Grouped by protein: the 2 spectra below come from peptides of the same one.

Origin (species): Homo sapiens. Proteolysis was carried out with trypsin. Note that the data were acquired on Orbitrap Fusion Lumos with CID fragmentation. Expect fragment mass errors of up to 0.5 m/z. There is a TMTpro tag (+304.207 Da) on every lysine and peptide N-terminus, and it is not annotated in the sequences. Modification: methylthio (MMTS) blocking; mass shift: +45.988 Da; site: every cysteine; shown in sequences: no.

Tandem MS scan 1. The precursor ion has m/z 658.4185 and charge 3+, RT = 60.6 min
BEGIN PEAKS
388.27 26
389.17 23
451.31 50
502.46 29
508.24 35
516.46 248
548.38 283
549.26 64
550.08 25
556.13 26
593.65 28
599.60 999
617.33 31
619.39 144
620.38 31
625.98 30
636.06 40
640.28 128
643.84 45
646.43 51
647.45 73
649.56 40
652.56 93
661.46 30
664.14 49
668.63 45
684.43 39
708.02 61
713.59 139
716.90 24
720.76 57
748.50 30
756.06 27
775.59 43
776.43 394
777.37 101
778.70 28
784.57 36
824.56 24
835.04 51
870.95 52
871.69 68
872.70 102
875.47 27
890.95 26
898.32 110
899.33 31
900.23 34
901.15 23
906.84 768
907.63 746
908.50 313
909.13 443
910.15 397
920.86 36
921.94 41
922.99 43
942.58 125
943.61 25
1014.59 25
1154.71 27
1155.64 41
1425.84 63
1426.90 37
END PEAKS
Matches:
#1 TQLEVRPVVVPK (prob. 99%)
Fragment ions:
ion	m/z
y1	451.31
y2	548.38
y6	942.58
y8^2+	599.60
y11^2+	784.57
b4	776.43
b5	875.47
b6^2+	516.46
b10	1425.84
b10^2+	713.59
b6-NH3	1014.59
a3	619.39
precursor-H2O^3+	652.56
y2 iso1	549.26
b4 iso1	777.37
y6 iso1	943.61
b10 iso1	1426.90

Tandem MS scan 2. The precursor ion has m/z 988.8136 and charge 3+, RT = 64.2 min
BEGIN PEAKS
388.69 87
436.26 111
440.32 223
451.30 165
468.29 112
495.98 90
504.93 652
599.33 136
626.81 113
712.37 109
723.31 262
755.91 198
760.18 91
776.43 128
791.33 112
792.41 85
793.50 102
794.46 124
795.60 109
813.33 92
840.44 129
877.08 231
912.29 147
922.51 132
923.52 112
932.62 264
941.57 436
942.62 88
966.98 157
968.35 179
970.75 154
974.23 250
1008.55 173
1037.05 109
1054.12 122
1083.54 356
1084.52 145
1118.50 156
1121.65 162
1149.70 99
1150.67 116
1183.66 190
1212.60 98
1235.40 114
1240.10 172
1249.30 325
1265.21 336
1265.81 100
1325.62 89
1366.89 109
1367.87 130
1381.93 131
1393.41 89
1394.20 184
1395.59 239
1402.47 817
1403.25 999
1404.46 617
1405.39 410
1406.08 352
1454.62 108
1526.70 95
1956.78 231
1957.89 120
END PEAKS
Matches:
#1 MYLQQDELEEEEDERGPTPPVR (prob. 99%)
Fragment ions:
ion	m/z
y4	468.29
y7	723.31
y8^2+	440.32
y9	1008.55
y9^2+	504.93
y11^2+	626.81
y13^2+	755.91
y15^2+	877.08
y16^2+	941.57
y20^2+	1183.66
y21^2+	1265.21
b1	436.26
b2	599.33
b3	712.37
b4	840.44
b5	968.35
b6	1083.54
b7	1212.60
b8	1325.62
b9	1454.62
b13	1956.78
b15^2+	1121.65
b18^2+	1249.30
b21^2+	1395.59
y18-H2O^2+	1054.12
b18-H2O^2+	1240.10
b6 iso1	1084.52
b13 iso1	1957.89

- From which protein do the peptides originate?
  Roundabout homolog 1 (ROBO1, Q9Y6N7).